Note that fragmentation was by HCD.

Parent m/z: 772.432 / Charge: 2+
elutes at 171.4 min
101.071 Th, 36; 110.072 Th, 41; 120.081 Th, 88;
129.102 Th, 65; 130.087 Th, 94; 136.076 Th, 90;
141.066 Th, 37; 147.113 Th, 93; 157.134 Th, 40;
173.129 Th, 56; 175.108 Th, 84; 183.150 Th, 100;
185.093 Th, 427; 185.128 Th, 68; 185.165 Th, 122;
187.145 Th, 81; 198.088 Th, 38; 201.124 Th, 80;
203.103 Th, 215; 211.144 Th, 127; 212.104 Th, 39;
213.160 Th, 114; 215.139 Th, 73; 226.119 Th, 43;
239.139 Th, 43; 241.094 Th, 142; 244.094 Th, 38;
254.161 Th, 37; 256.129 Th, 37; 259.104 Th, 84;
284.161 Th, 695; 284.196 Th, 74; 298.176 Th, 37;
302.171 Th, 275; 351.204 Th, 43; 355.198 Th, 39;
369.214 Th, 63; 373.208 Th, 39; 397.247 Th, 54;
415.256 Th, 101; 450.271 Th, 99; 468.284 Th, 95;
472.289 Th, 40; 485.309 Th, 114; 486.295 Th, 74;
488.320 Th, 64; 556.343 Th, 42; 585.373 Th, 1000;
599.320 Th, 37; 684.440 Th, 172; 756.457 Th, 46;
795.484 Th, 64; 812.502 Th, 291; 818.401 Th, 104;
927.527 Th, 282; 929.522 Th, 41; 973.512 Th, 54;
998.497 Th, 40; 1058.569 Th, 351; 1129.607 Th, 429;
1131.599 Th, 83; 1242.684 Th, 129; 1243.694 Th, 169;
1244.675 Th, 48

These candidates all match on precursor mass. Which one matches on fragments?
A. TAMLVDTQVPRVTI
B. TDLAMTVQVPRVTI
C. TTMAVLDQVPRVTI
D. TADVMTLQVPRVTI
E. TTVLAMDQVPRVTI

Option: E; peptide: TTVLAMDQVPRVTI. b and y ion matches: 4 for A, 4 for B, 6 for C, 4 for D and 12 for E.

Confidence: firm, 99%
Fragment assignments: 101.071 -> immonium Q, 157.134 -> int. LA-CO, 173.129 -> int. TV-CO, 175.108 -> a2, 185.093 -> b2-H2O, 185.128 -> int. LA, 185.165 -> int. VL-CO, 201.124 -> int. TV, 203.103 -> b2, 213.160 -> int. VL, 215.139 -> y2-H2O, 244.094 -> int. DQ, 254.161 -> int. PR, 284.161 -> b3-H2O, 284.196 -> int. VLA, 302.171 -> b3, 397.247 -> b4-H2O, 415.256 -> b4, 468.284 -> b5-H2O, 486.295 -> b5, 488.320 -> y4, 585.373 -> y5, 599.320 -> b6-H2O, 684.440 -> y6, 812.502 -> y7, 927.527 -> y8, 1058.569 -> y9, 1129.607 -> y10, 1242.684 -> y11, 1243.694 -> y11 isotope